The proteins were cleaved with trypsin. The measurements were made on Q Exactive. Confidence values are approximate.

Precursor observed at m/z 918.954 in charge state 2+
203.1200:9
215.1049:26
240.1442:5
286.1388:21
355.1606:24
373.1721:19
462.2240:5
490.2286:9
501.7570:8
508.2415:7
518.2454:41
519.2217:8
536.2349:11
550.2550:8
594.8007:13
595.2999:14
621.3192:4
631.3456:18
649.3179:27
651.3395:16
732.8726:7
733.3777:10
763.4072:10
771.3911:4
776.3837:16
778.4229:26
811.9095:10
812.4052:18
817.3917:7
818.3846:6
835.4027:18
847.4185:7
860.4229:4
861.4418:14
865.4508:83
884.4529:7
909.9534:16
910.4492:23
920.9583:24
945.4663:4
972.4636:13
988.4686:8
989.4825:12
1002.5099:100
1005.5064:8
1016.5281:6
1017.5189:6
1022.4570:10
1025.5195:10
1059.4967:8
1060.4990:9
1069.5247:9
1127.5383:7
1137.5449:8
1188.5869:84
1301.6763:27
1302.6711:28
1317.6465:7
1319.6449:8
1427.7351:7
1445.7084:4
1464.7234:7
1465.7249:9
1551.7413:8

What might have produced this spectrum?
- DVASYLWHSFLGGSAAR (confident)

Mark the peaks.
631.3456 [y7], 778.4229 [y8], 865.4508 [y9], 1002.5099 [y10], 501.7570 [y10²⁺], 1188.5869 [y11], 594.8007 [y11²⁺], 1301.6763 [y12], 651.3395 [y12²⁺], 1464.7234 [y13], 732.8726 [y13²⁺], 1551.7413 [y14], 776.3837 [y14²⁺], 811.9095 [y15²⁺], 861.4418 [y16²⁺], 215.1049 [b2], 286.1388 [b3], 373.1721 [b4], 536.2349 [b5], 649.3179 [b6], 835.4027 [b7], 972.4636 [b8], 1059.4967 [b9], 1319.6449 [b11], 355.1606 [b4-H2O], 817.3917 [b7-H2O], 508.2415 [a5], 909.9534 [parent-H2O²⁺], 910.4492 [parent-NH3²⁺], 595.2999 [y11²⁺ 13C], 733.3777 [y13²⁺ 13C], 812.4052 [y15²⁺ 13C], 1060.4990 [b9 13C], 1302.6711 [y12 13C], 1465.7249 [y13 13C]

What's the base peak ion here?
The ion observed at m/z 1002.5099 is y10. It represents the last 10 residues (HSFLGGSAAR), charge 1+.

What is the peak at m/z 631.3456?
Ion: y7. m/z: 631.3456. Corresponds to the last 7 residues (LGGSAAR), charge 1+.